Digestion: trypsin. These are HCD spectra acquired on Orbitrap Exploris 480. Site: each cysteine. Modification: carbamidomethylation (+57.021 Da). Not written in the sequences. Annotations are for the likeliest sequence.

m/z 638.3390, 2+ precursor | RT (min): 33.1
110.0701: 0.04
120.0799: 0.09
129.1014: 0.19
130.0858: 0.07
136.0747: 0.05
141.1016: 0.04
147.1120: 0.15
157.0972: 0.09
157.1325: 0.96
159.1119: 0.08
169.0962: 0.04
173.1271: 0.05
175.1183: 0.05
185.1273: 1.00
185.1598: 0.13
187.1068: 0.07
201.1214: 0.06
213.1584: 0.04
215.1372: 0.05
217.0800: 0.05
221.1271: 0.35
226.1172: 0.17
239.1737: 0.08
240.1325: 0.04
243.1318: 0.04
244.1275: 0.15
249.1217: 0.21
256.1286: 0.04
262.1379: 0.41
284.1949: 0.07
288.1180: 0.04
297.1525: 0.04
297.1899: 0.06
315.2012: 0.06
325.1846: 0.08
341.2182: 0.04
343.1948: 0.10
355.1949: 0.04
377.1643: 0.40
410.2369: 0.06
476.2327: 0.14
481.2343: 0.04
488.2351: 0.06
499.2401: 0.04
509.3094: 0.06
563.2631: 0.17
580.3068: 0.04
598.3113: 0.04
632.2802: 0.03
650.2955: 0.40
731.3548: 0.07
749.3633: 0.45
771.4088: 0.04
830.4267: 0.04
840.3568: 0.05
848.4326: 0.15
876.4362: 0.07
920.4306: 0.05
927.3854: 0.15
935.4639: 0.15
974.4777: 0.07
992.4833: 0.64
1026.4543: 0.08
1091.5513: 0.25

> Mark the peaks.
147.11 -> y1 +K | 262.14 -> y2 +D | 377.16 -> y3 +N[+0.9840] | 476.23 -> y4 +V | 563.26 -> y5 +S | 650.30 -> y6 +S | 749.36 -> y7 +V | 848.43 -> y8 +V | 935.46 -> y9 +S | 992.48 -> y10 +G | 1091.55 -> y11 +V | 185.13 -> b2 +AL | 284.19 -> b3 +V | 341.22 -> b4 +G | 129.10 -> y1-H2O | 130.09 -> y1-NH3 | 244.13 -> y2-H2O | 632.28 -> y6-H2O | 731.35 -> y7-H2O | 830.43 -> y8-H2O | 974.48 -> y10-H2O | 488.24 -> y10-NH3(2+) | 410.24 -> b5-H2O | 509.31 -> b6-H2O | 157.13 -> a2 | 157.10 -> internal VG | 159.11 -> internal SV-CO | 169.10 -> internal SV-H2O | 187.11 -> internal SV | 213.16 -> internal LV | 343.19 -> internal VGSV

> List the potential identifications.
#1 ALVGSVVSSVN[+0.9840]DK - 0.99

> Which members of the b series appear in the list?
b2, b3 and b4.

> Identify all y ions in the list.
y1, y2, y3, y4, y5, y6, y7, y8, y9, y10 and y11.

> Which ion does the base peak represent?
m/z 185.1273 is assigned as b2, that is, the first 2 residues (AL), charge 1+.

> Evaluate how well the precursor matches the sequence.
Compared with the calculated m/z (638.3432), the error amounts to -6.5 ppm.